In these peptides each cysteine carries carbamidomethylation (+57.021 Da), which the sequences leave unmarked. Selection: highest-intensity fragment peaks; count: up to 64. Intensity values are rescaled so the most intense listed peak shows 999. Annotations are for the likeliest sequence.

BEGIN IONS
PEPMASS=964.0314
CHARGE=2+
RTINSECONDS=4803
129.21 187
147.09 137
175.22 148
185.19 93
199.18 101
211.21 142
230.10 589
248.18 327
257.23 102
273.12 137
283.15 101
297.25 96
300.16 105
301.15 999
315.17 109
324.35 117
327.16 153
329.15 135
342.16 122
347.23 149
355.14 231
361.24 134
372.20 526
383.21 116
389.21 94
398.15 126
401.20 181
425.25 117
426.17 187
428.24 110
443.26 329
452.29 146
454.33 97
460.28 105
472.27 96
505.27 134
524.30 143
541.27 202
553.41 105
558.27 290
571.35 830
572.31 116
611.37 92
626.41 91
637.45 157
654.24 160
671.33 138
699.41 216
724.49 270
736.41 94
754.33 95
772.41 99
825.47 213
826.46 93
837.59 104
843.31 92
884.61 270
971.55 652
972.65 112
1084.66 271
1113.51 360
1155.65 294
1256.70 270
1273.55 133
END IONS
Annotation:
* 147.09 = y1
* 248.18 = y2
* 361.24 = y3
* 571.35 = y5
* 699.41 = y6
* 884.61 = y8
* 971.55 = y9
* 1084.66 = y10
* 1155.65 = y11
* 1256.70 = y12
* 230.10 = b2
* 301.15 = b3
* 372.20 = b4
* 443.26 = b5
* 558.27 = b6
* 671.33 = b7
* 772.41 = b8
* 843.31 = b9
* 129.21 = y1-H2O
* 553.41 = y5-H2O
* 283.15 = b3-H2O
* 355.14 = b4-NH3
* 425.25 = b5-H2O
* 426.17 = b5-NH3
* 541.27 = b6-NH3
* 654.24 = b7-NH3
* 754.33 = b8-H2O
* 825.47 = b9-H2O
* 273.12 = a3
* 572.31 = y5 iso1
* 826.46 = b9-H2O iso1
* 972.65 = y9 iso1
Possible peptides:
#1 DNAAADLTAISGQKPLITK	almost certain, 99%
Modifications: none; Formula: C83H143N23O29; Monoisotopic mass: 1926.0422 Da; Intensity explained: 67%; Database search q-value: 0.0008; Precursor neutral mass: 1926.048 Da; Residues whose order the peaks leave open: D1-N2, G12-Q13, P15-L16

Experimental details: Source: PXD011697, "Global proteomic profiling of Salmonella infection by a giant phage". The sample was taken from Salmonella phage SPN3US. Peptides were generated by digestion with trypsin. The measurements were made on Orbitrap Fusion Lumos. Fragments were measured at unit resolution, so match them within 0.5 m/z.